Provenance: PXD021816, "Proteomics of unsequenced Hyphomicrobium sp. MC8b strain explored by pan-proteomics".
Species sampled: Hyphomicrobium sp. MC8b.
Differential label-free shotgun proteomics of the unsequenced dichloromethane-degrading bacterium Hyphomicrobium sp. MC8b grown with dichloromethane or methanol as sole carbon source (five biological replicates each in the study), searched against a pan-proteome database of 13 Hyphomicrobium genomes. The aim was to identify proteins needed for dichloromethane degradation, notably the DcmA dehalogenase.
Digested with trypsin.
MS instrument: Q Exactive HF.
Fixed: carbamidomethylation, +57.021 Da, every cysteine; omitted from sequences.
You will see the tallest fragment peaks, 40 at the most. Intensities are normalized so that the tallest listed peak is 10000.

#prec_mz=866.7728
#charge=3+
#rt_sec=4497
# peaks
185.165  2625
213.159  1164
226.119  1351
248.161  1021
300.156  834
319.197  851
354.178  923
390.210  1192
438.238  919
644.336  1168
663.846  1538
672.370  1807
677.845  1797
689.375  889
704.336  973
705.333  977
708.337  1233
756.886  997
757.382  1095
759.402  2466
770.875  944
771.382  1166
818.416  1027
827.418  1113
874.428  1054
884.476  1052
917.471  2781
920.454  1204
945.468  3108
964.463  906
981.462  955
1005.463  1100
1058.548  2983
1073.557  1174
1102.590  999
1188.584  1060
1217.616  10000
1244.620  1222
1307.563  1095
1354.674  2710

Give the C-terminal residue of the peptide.
Lysine, i.e. K.

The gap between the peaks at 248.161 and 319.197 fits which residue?
Difference 71.036, in line with alanine (A) (residue mass 71.037).

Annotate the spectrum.
a2 (185.165), b2 (213.159), int. PQ (226.119), y2 (248.161), int. LAD (300.156), y3 (319.197), int. PQQ (354.178), y6 (672.370), b12^2 (677.845), y7 (759.402), b13^2 (770.875), b13^2 iso1 (771.382), b14-18^2 (818.416), b14^2 (827.418), y8 (874.428), b8 (884.476), b16^2 (920.454), y9 (945.468), y10 (1058.548), b10 (1102.590), b11 (1217.616), y11 (1244.620), b12 (1354.674)

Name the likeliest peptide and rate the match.
IVETAVRDAFDHWLADSPQQATK [secure, 99%]

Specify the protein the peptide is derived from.
DNA topoisomerase 4 subunit B (parE, A0A1I7N0Q0, Hyphomicrobium facile), residues 381 to 403 (not unique: other genes encoding it, 1).

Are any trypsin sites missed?
1 found, after R7.

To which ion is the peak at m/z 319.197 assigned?
The signal at m/z 319.197 corresponds to y3, namely the last 3 residues (ATK), charge 1+.